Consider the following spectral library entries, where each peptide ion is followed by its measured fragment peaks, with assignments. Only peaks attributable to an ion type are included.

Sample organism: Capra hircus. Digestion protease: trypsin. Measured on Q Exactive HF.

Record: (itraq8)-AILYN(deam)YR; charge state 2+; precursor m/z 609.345
112.09	39	imm(R-NH3)
136.08	238	imm(Y)
157.11	16	y1-H2O
158.09	75	y1-NH3
175.12	312	y1
251.10	58	YN(deam)-CO internal
279.10	38	YN(deam) internal
321.16	111	y2-NH3
338.18	999	y2
348.25	26	a1
376.25	355	b1
435.20	27	y3-H2O
436.18	73	y3-NH3
453.21	136	y3
461.34	53	a2
489.33	171	b2
574.42	19	a3
599.24	31	y4-NH3
602.41	81	b3
616.27	36	y4
729.36	37	y5
842.44	48	y6
880.51	33	b5
Estimated probability: 99%

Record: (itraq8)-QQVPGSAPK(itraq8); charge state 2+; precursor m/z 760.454
305.21	146	intact tag
313.15	37	PGSA internal
405.28	70	a1
433.27	603	b1
451.32	88	y1
533.34	186	a2
544.30	61	b2-NH3
548.37	752	y2
561.33	999	b2
619.41	68	y3
632.40	236	a3
660.40	484	b3
706.45	41	y4
763.45	31	y5
842.49	62	y6-H2O
860.51	535	y6
883.49	46	b6-H2O
901.49	49	b6
959.57	48	y7
972.55	73	b7
Estimated probability: 99%

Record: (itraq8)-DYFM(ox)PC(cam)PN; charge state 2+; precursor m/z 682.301
133.04	75	imm(C(cam))
133.06	134	y1
136.08	75	imm(Y)
213.09	204	y2-NH3
230.12	999	y2
258.09	187	PC(cam) internal
390.14	45	y3
420.24	519	b1
555.30	135	a2
583.30	429	b2
702.37	214	a3
712.36	46	b3-H2O
730.37	560	b3
813.40	145	b4-CH4SO
877.40	115	b4
Estimated probability: 98%

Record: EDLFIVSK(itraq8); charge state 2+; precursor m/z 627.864
102.06	59	a1
217.08	141	a2
227.07	229	b2-H2O
229.12	100	DL internal
233.16	294	LF-CO internal
245.08	999	b2
261.16	154	LF internal
305.21	57	intact tag
330.17	69	a3
340.15	126	b3-H2O
358.16	423	b3
376.19	62	DLF internal
451.31	343	y1
477.23	59	a4
505.23	61	b4
538.35	458	y2
637.42	432	y3
750.50	148	y4
897.56	48	y5
Estimated probability: 99%

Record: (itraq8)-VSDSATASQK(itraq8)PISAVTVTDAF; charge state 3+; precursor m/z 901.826
101.07	90	imm(Q)
159.08	200	SA internal
166.09	348	y1
173.13	319	IS-CO internal
183.11	115	IS-H2O internal
183.15	214	PI-CO internal
189.09	79	TD-CO internal
201.12	244	IS internal
211.14	102	PI internal
217.08	272	TD internal
237.12	220	y2
298.18	142	PIS internal
305.21	310	intact tag
404.28	571	b1
606.34	323	b3
693.37	153	b4
764.40	211	b5
792.44	999	b10++
847.44	149	b6-H2O
865.45	201	b6
897.51	167	b12++
932.03	97	b13-H2O++
936.48	171	b7
941.03	76	b13++
967.55	114	b14-H2O++
976.54	131	b14++
1005.51	105	b8-H2O
1023.52	79	b8
1026.08	104	b15++
1040.56	69	y18-H2O++
1067.59	73	b16-H2O++
1133.57	88	b9-H2O
1151.57	90	b9
Estimated probability: 99%

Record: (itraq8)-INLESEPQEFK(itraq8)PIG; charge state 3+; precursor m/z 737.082
102.06	431	imm(E)
189.12	213	y2
286.18	922	y3
305.21	509	intact tag
355.16	368	EPQ internal
390.30	145	a1
418.29	803	b1
502.23	69	PQEF internal
504.34	68	a2
532.34	999	b2
617.43	157	a3
645.41	345	b3
691.41	57	EFK(itraq8)-H2O internal
709.42	152	EFK(itraq8) internal
718.47	118	y4
746.47	79	a4
774.46	464	b4
843.48	206	b5-H2O
861.50	255	b5
865.53	67	y5
934.53	124	PQEFK(itraq8) internal
962.55	167	b11++
972.53	160	b6-H2O
990.54	439	b6
Estimated probability: 99%